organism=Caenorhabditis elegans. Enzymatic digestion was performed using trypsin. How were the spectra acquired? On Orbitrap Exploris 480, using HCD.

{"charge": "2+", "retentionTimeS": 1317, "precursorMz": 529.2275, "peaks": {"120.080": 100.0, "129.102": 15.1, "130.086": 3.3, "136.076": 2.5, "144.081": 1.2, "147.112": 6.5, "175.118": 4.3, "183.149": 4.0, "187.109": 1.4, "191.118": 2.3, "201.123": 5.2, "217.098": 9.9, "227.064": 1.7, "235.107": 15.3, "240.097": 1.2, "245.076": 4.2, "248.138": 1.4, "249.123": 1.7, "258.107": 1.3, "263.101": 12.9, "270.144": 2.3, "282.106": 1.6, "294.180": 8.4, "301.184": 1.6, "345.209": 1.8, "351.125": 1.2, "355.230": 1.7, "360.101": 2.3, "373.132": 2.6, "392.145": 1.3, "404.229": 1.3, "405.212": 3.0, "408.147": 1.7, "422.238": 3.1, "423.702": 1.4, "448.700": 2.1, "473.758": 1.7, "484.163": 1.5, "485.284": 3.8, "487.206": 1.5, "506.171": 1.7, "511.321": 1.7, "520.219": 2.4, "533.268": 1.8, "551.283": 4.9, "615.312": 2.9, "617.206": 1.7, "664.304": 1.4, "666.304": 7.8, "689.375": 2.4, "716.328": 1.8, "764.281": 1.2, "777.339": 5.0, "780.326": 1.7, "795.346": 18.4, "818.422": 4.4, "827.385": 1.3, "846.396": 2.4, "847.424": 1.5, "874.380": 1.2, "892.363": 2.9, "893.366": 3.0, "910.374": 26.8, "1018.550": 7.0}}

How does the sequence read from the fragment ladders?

Given a precursor m/z of 529.2275 and a charge of 2+, the neutral mass equals 1056.440 Da.

Stepping through the y ions from the C-terminus, beginning from water plus a proton (19.018):
y1 147.112: +128.094 = K
y2 294.180: +147.068 = F
y3 422.238: +128.058 = Q
y4 551.283: +129.045 = E
y5 666.304: +115.021 = D
y6 795.346: +129.042 = E
y7 910.374: +115.028 = D
Difference between MH+ and the last y ion: 147.07 = F

b ladder, starting at 1.007 for a proton, read from the N-terminus:
b2 263.101: +262.094 = possibly D + F, or M + M (order not shown)
b3 392.145: +129.044 = E

FDEDEQFK matches; calculated mass 1056.440 Da.

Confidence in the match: 99%
Peak labels:
120.080  imm(F)
129.102  y1-H2O
130.086  y1-NH3
147.112  y1
227.064  internal-DE-H2O
235.107  a2
240.097  internal-EQ-H2O
245.076  internal-DE
258.107  internal-EQ
263.101  b2
294.180  y2
360.101  internal-DED
373.132  internal-DEQ
392.145  b3
404.229  y3-H2O
405.212  y3-NH3
422.238  y3
520.219  p-H2O²⁺
533.268  y4-H2O
551.283  y4
666.304  y5
777.339  y6-H2O
795.346  y6
892.363  y7-H2O
893.366  y7-H2O iso1
910.374  y7